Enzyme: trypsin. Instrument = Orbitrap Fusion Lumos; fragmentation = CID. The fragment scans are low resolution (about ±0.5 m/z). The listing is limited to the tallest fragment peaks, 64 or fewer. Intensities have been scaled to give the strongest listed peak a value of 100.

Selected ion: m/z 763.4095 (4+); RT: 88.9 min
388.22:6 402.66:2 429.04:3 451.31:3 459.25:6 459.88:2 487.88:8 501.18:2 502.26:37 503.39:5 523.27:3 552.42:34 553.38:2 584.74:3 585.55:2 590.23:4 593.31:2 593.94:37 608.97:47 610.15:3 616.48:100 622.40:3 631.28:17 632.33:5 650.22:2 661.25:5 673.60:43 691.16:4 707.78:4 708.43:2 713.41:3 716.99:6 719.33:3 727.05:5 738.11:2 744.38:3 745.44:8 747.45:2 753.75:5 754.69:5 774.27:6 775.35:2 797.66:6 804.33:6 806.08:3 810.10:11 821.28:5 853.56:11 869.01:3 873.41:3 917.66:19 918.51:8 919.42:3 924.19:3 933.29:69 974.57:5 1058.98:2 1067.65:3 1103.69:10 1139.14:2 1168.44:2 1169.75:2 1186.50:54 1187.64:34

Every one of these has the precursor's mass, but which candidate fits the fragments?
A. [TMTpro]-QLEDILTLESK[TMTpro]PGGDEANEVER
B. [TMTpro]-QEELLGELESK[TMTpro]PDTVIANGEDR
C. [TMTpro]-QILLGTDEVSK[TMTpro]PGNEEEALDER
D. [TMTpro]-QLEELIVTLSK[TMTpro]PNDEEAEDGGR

Answer: B, [TMTpro]-QEELLGELESK[TMTpro]PDTVIANGEDR.

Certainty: 99%
Fragment ions: y5 (590.23) | y6 (661.25) | y7 (774.27) | y8 (873.41) | y11 (1186.50) | y11^2+ (593.94) | y12^2+ (810.10) | y13^2+ (853.56) | y17^2+ (1067.65) | b4 (804.33) | b5 (917.66) | b7 (1103.69) | b7^2+ (552.42) | b8^2+ (608.97) | b11^2+ (933.29) | b15^2+ (1139.14) | y9^2+ or b6^2+ (487.88) | y7 M+1 (775.35) | b5 M+1 (918.51) | y11 M+1 (1187.64)